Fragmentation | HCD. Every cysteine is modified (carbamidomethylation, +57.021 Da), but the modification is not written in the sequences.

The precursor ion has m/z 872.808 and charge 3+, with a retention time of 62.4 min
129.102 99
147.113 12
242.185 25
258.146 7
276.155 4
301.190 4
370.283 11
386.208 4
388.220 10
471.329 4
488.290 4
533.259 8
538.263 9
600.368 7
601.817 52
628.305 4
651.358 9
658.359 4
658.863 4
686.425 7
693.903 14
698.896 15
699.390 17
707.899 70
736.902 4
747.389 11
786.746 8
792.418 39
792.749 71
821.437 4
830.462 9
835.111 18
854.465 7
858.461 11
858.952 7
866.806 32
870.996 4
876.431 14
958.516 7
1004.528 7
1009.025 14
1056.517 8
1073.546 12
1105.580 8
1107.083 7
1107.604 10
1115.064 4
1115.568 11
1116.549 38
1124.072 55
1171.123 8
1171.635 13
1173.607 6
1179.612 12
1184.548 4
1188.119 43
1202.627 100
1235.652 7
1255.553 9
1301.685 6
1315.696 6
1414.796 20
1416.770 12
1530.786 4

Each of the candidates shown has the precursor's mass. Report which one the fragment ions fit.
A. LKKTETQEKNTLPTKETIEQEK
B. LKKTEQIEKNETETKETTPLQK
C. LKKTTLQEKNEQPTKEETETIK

Best fit: A

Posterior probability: 0.99
Annotation: y1-H2O 129.102; y1 147.113; b2 242.185; y2-H2O 258.146; y2 276.155; b3 370.283; y3-H2O 386.208; b4 471.329; y4 533.259; b5 600.368; y10++ 601.817; b11++ 651.358; y11++ 658.359; y11++ isotope 658.863; b12-H2O++ 698.896; b12-NH3++ 699.390; b12++ 707.899; y6 747.389; y20+++ 792.418; y20+++ isotope 792.749; y14-NH3++ 821.437; y21+++ 835.111; prec-H2O+++ 866.806; b15++ 870.996; y7 876.431; b8 958.516; y8 1004.528; y17++ 1009.025; y18++ 1073.546; y9 1105.580; y19-H2O++ 1115.064; y19-NH3++ 1115.568; y19++ 1124.072; b20++ 1171.123; b20++ isotope 1171.635; y20-NH3++ 1179.612; y20++ 1188.119; y10 1202.627; b21++ 1235.652; y11 1315.696; b12 1414.796; y12 1416.770; y13 1530.786